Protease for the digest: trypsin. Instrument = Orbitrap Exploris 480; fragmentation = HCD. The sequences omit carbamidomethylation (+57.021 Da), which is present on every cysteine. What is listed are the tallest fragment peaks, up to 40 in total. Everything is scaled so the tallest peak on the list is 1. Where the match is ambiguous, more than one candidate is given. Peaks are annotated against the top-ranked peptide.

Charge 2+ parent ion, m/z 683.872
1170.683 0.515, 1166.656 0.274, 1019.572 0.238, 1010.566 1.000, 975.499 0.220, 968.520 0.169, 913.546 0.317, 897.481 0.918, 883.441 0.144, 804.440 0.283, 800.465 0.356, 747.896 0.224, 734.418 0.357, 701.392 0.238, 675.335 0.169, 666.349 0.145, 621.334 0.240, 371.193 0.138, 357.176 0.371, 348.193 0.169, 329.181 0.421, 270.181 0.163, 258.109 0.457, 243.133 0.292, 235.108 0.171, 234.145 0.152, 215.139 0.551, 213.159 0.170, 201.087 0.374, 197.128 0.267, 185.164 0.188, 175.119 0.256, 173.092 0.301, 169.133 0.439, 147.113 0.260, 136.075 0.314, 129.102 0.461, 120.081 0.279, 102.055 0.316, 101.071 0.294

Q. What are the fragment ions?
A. y1 +R = 175.119; y5 = 621.334; y6 +I = 734.418; y7 +Y = 897.481; y8 +I = 1010.566; y10 +GV = 1166.656; b2 +AE = 201.087; b3 +G = 258.109; b4 +V = 357.176; a2 = 173.092; a4 = 329.181; internal-VI-CO = 185.164; internal-VI = 213.159; internal-GVI = 270.181; E immonium = 102.055; F immonium = 120.081; Y immonium = 136.075

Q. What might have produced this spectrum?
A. AEGVIYIFDLAR, probability 99%